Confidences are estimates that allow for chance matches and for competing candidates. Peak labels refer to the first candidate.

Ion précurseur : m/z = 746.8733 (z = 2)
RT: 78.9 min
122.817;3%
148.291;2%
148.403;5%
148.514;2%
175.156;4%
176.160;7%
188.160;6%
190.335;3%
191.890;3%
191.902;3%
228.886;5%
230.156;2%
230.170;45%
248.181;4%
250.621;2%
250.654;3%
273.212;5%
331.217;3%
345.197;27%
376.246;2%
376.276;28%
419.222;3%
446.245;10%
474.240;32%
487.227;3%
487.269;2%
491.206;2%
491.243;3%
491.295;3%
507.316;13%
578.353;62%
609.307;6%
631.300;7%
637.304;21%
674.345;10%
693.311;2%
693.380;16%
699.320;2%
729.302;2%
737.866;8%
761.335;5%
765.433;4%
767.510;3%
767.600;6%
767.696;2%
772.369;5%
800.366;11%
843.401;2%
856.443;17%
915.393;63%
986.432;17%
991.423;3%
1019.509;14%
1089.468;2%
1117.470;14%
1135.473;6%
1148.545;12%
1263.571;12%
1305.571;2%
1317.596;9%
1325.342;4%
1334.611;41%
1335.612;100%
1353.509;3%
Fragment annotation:
376.276: y1
507.316: y2
578.353: y3
693.380: y4
856.443: y5
1019.509: y6
1148.545: y7
345.197: b1
474.240: b2
637.304: b3
800.366: b4
915.393: b5
986.432: b6
1117.470: b7
446.245: a2
609.307: a3
772.369: a4
737.866: parent-H2O++
230.170: tag ion
Sequence: [TMT6plex]-DEYYDAMK[TMT6plex] (high)
Modifications: a TMT 6/10/11-plex tag on the N-terminus and a TMT 6/10/11-plex tag on K8; Theoretical neutral mass: 1491.7321 Da; Precursor mass error: -0.1 ppm; Share of listed intensity explained: 58%; Bonds covered: 7 of 7; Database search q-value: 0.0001; Protein: Foldase protein PrsA (prsA, A0AAX0K1Y8); Organism: Lacticaseibacillus rhamnosus; Order not fixed by the main ion series: none

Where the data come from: Species sampled: Lacticaseibacillus rhamnosus. Enzyme used for proteolysis: trypsin. Which fragmentation method? HCD.